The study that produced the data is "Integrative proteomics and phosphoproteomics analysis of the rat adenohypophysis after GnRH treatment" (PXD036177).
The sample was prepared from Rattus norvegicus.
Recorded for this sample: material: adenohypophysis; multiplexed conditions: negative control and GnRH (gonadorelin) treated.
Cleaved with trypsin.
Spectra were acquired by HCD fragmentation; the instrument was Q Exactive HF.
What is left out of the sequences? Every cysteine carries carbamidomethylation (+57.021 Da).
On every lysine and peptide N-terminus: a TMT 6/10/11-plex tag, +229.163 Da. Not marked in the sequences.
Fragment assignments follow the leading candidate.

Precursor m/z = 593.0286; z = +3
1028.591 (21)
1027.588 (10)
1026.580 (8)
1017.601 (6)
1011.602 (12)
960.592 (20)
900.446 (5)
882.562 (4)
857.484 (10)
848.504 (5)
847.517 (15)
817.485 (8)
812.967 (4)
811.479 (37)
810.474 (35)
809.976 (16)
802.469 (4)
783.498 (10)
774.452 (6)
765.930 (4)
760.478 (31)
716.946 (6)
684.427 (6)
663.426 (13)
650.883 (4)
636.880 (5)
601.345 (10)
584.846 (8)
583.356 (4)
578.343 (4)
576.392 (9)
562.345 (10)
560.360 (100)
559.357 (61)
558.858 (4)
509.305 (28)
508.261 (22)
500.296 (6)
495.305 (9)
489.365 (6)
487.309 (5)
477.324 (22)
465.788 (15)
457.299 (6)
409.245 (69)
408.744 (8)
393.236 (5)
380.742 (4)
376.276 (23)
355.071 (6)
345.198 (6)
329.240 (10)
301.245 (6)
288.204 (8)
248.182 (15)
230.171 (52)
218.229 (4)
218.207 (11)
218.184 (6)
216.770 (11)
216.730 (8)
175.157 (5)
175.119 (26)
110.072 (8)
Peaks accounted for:
m/z 376.28: y1
m/z 477.32: y2
m/z 576.39: y3
m/z 663.43: y4
m/z 760.48: y5
m/z 380.74: y5²⁺
m/z 847.52: y6
m/z 960.59: y7
m/z 716.95: y9²⁺
m/z 345.20: b1
m/z 817.49: b3
m/z 409.25: b3²⁺
m/z 465.79: b4²⁺
m/z 1017.60: b5
m/z 509.31: b5²⁺
m/z 601.35: b7²⁺
m/z 650.88: b8²⁺
m/z 500.30: b5-H2O²⁺
m/z 230.17: cleaved tag
Plausible peptides: {"DKDISPSVTK": "99%"}
Share of listed intensity explained: 38%
Backbone bonds with an ion: 8 of 9
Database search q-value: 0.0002
Observed mass: 1776.064 Da
Order not shown by the fragments: K2-D3